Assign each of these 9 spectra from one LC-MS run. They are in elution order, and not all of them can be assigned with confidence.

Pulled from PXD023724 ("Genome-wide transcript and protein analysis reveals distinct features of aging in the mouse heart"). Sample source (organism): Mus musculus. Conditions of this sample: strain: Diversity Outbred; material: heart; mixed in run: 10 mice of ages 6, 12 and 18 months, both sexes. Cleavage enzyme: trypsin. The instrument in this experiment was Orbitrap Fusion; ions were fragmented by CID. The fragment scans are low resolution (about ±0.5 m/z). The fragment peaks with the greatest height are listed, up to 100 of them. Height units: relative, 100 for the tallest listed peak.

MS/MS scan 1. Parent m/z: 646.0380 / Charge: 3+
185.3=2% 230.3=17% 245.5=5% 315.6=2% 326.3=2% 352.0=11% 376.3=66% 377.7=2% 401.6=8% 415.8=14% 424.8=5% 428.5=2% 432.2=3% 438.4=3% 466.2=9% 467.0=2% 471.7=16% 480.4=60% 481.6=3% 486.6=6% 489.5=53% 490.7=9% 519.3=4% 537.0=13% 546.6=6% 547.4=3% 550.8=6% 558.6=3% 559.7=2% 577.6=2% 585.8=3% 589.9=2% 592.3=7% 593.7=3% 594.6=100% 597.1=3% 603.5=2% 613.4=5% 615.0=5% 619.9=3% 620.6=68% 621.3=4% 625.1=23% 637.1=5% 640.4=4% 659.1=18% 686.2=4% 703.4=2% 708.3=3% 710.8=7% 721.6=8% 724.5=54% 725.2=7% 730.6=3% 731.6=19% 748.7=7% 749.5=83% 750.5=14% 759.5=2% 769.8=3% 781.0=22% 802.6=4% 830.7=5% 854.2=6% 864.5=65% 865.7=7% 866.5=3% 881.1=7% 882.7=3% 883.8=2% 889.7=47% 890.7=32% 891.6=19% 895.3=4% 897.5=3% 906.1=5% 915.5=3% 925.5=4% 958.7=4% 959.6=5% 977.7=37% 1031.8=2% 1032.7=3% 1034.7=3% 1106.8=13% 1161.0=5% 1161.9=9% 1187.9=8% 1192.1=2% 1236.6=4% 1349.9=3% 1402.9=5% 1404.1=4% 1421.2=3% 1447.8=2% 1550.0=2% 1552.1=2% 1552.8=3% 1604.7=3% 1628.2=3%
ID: [+229.1629]-K[+229.1629]NEEIDEMIK[+229.1629]
Confidence in the match: very strong, 99%
Share of listed intensity explained: 63%
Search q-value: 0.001
Neutral mass: 1935.092 Da
Peak labels:
  376.3 y1
  489.5 y2
  620.6 y3
  749.5 y4
  864.5 y5
  977.7 y6
  1106.8 y7
  1349.9 y9
  830.7 b3
  415.8 b3^2
  480.4 b4^2
  537.0 b5^2
  1187.9 b6
  594.6 b6^2
  659.1 b7^2
  1447.8 b8
  724.5 b8^2
  781.0 b9^2
  603.5 y3-NH3
  731.6 y4-H2O
  802.6 a3
  490.7 y2 M+1
  750.5 y4 M+1
  865.7 y5 M+1

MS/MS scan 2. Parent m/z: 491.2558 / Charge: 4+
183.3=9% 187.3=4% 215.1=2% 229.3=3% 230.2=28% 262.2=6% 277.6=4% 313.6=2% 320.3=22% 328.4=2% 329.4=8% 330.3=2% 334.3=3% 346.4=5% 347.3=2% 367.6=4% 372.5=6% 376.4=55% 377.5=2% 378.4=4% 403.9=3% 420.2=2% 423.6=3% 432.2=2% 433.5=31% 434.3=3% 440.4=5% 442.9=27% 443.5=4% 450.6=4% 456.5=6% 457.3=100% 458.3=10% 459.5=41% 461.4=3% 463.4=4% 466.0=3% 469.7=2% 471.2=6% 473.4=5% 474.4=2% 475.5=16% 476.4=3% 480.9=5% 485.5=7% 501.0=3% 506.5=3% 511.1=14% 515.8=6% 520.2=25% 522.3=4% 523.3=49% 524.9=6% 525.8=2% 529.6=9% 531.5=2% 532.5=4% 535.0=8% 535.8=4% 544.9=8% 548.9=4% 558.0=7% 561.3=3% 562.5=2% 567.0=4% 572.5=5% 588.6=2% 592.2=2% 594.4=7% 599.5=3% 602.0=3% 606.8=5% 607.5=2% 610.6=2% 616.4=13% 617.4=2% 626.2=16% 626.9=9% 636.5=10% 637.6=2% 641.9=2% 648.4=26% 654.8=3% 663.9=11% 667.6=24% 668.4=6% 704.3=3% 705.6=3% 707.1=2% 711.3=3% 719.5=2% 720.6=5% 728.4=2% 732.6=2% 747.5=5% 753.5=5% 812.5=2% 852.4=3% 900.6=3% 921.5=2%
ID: [+229.1629]-VQPIYGGTNEIM[+15.9949]K[+229.1629] with a calcium ion in place of two protons (+37.947 Da); the site is not settled
Confidence in the match: strong, 90%
Neutral mass: 1960.994 Da
Peak labels:
  376.4 y1
  636.5 y3
  459.5 y5^2
  648.4 y9^2
  329.4 b1
  457.3 b2
  667.6 b4
  663.9 b10^2
  523.3 y2 or b8^2
  377.5 y1 M+1
  458.3 b2 M+1
  637.6 y3 M+1
  668.4 b4 M+1

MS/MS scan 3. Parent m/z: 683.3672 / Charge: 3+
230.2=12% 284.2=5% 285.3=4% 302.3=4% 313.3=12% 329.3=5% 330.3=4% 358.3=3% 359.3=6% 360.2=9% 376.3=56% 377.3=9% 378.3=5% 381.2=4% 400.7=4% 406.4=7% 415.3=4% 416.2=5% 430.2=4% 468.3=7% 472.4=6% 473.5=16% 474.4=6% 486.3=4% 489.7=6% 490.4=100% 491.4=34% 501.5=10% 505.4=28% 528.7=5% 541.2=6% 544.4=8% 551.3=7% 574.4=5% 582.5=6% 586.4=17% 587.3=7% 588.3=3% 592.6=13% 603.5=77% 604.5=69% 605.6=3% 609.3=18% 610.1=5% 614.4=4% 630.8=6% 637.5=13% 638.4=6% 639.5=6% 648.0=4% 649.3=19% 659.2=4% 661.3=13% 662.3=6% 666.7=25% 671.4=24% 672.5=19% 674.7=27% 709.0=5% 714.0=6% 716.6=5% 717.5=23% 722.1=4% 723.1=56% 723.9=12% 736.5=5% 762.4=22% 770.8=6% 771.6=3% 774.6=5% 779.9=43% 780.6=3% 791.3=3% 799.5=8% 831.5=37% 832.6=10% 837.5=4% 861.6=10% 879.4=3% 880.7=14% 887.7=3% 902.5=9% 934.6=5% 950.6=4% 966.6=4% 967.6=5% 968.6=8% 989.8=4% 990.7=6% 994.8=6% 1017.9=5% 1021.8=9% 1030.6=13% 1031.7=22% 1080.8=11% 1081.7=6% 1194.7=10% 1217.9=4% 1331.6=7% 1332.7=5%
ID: [+229.1629]-VQDVC[+57.0215]AQGEDILNK[+229.1629] selected as M+1
Confidence in the match: very strong, 98%
Share of listed intensity explained: 46%
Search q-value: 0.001
Neutral mass: 2047.080 Da (M+1 peak)
Peak labels:
  376.3 y1
  490.4 y2
  603.5 y3
  302.3 y3^2
  716.6 y4
  831.5 y5
  329.3 b1
  671.4 b4
  902.5 b6
  1030.6 b7
  1331.6 b10
  666.7 b10^2
  723.1 b11^2
  779.9 b12^2
  358.3 y1-H2O
  472.4 y2-H2O
  586.4 y3-NH3
  609.3 y9^2 or b9^2
  377.3 y1 M+1
  491.4 y2 M+1
  587.3 y3-NH3 M+1
  832.6 y5 M+1
  1332.7 b10 M+1

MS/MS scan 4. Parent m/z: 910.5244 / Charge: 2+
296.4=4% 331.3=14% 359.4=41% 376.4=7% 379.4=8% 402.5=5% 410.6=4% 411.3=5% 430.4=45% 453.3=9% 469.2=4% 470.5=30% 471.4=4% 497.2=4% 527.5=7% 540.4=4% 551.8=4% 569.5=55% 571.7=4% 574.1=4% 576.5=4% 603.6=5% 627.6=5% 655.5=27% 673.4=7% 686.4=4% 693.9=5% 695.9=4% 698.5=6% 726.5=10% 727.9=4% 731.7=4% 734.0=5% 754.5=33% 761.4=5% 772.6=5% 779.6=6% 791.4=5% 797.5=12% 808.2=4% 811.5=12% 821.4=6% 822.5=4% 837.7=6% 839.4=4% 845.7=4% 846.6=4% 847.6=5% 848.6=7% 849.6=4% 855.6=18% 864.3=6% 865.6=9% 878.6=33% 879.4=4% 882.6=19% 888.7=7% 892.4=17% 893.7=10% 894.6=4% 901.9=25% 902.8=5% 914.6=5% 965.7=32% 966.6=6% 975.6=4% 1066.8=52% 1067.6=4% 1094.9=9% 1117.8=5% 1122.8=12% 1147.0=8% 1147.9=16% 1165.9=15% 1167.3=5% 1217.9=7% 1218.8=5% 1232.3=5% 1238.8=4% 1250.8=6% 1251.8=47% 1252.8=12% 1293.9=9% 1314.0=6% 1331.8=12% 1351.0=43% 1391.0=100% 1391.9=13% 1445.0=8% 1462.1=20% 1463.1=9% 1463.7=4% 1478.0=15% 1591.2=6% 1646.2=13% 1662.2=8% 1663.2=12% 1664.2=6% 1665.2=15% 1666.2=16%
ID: [+229.1629]-EAPQVTGPIEVPVVR
Confidence in the match: very strong, 99%
Share of listed intensity explained: 62%
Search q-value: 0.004
Neutral mass: 1819.034 Da
Peak labels:
  470.5 y4
  569.5 y5
  698.5 y6
  965.7 y9
  1066.8 y10
  1165.9 y11
  1293.9 y12
  1391.0 y13
  1462.1 y14
  731.7 y14^2
  359.4 b1
  430.4 b2
  527.5 b3
  655.5 b4
  754.5 b5
  855.6 b6
  1122.8 b9
  1251.8 b10
  1351.0 b11
  1646.2 b14
  1147.9 y11-H2O
  1445.0 y14-NH3
  837.7 b6-H2O
  331.3 a1
  402.5 a2
  627.6 a4
  726.5 a5
  901.9 precursor-H2O^2
  471.4 y4 M+1
  966.6 y9 M+1
  1067.6 y10 M+1
  1252.8 b10 M+1
  1391.9 y13 M+1
  1463.1 y14 M+1

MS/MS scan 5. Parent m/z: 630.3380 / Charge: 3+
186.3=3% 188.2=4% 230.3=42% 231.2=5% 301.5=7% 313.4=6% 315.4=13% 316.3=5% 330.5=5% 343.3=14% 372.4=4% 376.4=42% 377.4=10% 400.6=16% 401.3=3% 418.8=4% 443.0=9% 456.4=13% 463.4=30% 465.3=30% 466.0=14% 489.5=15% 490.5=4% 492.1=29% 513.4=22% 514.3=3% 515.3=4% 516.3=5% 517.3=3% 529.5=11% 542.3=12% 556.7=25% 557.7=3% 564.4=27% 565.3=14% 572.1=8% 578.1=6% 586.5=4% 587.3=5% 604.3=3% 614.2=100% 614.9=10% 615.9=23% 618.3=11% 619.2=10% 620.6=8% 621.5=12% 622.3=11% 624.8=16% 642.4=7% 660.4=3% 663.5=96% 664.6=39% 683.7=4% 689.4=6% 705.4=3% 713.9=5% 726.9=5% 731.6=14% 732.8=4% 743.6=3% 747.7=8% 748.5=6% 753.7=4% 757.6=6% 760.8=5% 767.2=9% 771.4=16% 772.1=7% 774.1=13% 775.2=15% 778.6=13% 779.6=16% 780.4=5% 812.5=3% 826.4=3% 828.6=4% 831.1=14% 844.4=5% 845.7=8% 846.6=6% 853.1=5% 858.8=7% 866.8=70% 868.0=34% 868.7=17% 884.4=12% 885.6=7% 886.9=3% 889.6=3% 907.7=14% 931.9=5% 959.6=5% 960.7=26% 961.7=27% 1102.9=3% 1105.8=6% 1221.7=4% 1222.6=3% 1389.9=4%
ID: [+229.1629]-IGIFGQDEDVTSK[+229.1629] + a sodium ion in place of a proton (+21.982 Da) (site open)
Confidence in the match: strong, 90%
Neutral mass: 1887.992 Da
Peak labels:
  376.4 y1
  463.4 y2
  564.4 y3
  663.5 y4
  778.6 y5
  465.3 y6^2
  774.1 y12^2
  343.3 b1
  513.4 b3
  845.7 b6
  960.7 b7
  556.7 b8^2
  614.2 b9^2
  713.9 b11^2
  757.6 b12^2
  456.4 y6-H2O^2
  828.6 b6-NH3
  315.4 a1
  372.4 a2
  377.4 y1 M+1
  514.3 b3 M+1
  664.6 y4 M+1
  846.6 b6 M+1

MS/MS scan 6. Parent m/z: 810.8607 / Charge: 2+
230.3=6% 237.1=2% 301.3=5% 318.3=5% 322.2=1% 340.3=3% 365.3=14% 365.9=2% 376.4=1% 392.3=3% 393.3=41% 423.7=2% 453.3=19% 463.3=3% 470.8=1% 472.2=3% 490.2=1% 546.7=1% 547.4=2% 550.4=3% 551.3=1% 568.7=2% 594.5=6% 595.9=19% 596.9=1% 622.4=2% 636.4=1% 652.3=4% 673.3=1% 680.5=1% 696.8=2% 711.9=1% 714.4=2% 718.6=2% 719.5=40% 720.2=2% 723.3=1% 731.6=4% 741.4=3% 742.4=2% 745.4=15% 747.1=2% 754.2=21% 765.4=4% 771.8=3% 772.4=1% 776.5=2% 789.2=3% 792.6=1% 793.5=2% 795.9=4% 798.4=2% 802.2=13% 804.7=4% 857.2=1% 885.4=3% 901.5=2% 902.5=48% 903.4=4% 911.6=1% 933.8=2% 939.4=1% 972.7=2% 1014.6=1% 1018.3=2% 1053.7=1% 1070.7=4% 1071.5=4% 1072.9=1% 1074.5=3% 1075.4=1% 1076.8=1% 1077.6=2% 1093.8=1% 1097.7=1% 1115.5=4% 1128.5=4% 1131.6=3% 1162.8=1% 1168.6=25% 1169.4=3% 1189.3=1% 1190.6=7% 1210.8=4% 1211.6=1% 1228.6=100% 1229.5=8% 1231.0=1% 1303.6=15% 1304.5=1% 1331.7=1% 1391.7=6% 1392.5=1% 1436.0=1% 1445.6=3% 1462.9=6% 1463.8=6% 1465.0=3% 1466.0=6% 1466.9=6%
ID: [+229.1629]-YPGGDC[+57.0215]SSDIWI plus a sodium ion in place of a proton (+21.982 Da), site not determined
Confidence in the match: strong, 90%
Neutral mass: 1619.707 Da
Peak labels:
  318.3 y2
  902.5 y7
  1074.5 y9
  1131.6 y10
  1228.6 y11
  393.3 b1
  547.4 b3
  719.5 b5
  1190.6 b9
  1303.6 b10
  301.3 y2-NH3
  550.4 y4-H2O
  365.3 a1
  802.2 precursor-H2O^2
  551.3 y4-H2O M+1
  903.4 y7 M+1
  1075.4 y9 M+1
  1229.5 y11 M+1
  1304.5 b10 M+1

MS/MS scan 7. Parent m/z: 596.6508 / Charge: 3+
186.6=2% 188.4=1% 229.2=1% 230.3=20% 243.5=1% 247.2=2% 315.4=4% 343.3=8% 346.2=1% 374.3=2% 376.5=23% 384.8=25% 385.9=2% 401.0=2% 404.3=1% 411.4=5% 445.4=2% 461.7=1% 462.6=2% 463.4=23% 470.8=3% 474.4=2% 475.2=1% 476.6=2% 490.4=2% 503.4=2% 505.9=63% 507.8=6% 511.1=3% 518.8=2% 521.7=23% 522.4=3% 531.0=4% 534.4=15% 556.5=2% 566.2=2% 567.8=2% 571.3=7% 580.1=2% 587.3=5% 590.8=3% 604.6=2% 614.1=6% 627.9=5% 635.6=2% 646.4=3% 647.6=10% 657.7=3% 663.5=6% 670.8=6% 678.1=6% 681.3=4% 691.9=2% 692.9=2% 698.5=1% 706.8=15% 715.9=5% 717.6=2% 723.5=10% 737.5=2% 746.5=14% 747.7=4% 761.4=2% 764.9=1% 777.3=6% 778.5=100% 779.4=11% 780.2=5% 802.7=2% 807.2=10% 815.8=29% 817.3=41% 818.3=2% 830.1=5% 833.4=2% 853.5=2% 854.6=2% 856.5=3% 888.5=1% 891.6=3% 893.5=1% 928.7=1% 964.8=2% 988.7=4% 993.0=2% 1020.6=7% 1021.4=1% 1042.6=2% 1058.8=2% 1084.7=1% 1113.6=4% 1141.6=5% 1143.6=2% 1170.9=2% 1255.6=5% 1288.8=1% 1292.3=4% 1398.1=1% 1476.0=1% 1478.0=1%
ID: [+229.1629]-IC[+57.0215]C[+57.0215]DLEVLASK[+229.1629] and a sodium ion in place of a proton (+21.982 Da), position not fixed by the fragments
Confidence in the match: strong, 90%
Neutral mass: 1786.931 Da
Peak labels:
  376.5 y1
  463.4 y2
  534.4 y3
  647.6 y4
  746.5 y5
  505.9 y7^2
  723.5 y10^2
  343.3 b1
  503.4 b2
  663.5 b3
  778.5 b4
  891.6 b5
  1042.6 b6
  521.7 b6^2
  1141.6 b7
  571.3 b7^2
  627.9 b8^2
  706.8 b10^2
  315.4 a1
  747.7 y5 M+1
  779.4 b4 M+1

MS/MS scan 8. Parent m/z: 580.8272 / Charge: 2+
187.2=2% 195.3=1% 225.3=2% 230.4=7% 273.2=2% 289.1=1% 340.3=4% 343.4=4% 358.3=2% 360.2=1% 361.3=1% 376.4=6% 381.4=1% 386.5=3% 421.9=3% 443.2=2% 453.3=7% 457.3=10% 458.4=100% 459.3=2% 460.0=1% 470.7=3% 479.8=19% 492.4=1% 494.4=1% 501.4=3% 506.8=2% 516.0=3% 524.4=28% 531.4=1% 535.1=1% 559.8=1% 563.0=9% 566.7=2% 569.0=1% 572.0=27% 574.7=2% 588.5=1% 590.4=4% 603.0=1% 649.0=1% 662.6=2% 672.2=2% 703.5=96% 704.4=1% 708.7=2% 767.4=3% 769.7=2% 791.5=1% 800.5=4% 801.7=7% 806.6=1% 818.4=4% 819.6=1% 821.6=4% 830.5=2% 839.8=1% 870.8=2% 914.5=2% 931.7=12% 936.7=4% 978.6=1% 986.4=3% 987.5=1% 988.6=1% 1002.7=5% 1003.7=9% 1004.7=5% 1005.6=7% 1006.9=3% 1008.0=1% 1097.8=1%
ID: no peptide assigned
Neutral mass: 1159.640 Da

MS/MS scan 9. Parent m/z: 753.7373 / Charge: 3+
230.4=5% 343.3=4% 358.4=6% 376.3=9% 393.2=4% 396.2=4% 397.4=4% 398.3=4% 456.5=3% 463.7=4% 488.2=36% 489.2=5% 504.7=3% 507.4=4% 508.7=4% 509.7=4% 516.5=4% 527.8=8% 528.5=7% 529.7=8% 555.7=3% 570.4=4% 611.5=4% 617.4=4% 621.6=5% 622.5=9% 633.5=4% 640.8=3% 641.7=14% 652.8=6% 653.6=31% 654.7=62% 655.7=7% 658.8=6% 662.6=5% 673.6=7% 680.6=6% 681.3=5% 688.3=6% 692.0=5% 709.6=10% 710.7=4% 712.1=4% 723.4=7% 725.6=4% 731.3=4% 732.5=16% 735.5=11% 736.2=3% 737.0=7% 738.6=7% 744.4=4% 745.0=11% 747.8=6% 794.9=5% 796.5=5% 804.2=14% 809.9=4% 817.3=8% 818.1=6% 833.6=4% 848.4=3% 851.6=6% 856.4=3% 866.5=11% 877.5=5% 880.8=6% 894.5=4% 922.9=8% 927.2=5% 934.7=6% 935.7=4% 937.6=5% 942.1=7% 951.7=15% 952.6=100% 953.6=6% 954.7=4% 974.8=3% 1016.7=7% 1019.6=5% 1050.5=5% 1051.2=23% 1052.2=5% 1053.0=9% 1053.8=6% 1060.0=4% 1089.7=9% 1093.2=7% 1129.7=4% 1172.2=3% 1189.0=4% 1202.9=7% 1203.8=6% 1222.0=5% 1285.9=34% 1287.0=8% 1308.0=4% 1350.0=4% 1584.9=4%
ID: [+229.1629]-QGLLPLTFADPSDYNK[+229.1629] with a sodium ion in place of a proton (+21.982 Da) (unlocalised)
Confidence in the match: strong, 90%
Neutral mass: 2258.190 Da
Peak labels:
  376.3 y1
  653.6 y3
  877.5 y5
  488.2 y6^2
  1089.7 y7
  654.7 y9^2
  866.5 y13^2
  922.9 y14^2
  951.7 y15^2
  528.5 b3
  641.7 b4
  738.6 b5
  851.6 b6
  952.6 b7
  1285.9 b10
  735.5 b12^2
  804.2 b13^2
  398.3 b2-NH3
  953.6 b7 M+1
  1287.0 b10 M+1